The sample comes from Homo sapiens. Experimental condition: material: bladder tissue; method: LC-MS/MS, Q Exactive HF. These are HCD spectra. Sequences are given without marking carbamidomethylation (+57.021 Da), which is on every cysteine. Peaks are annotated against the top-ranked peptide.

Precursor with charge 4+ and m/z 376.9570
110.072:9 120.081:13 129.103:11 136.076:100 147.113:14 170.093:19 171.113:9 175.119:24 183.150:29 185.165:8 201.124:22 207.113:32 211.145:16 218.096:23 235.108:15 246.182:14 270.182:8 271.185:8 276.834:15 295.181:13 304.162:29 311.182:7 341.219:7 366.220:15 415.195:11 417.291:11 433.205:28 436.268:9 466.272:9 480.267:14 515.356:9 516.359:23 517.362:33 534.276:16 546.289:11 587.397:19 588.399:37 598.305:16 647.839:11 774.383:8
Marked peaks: 175.119 is y1 | 304.162 is y2 | 433.205 is y3 | 546.289 is y4 | 774.383 is y6 | 534.276 is y8^2 | 598.305 is y9^2 | 647.839 is y10^2 | 211.145 is b2 | 366.220 is b6^2 | 276.834 is b7^3 | 480.267 is b8^2 | 415.195 is y3-H2O | 183.150 is a2 | 341.219 is internal IVQ | 110.072 is imm(H)
Candidate peptides:
  PIVQHRPMLEER | near certain, 99%
Modifications: none | Theoretical neutral mass: 1503.7980 Da | Matched intensity: 36% | Bonds covered: 9 of 11 | Protein's organism: Homo sapiens | Measured neutral mass: 1503.799 Da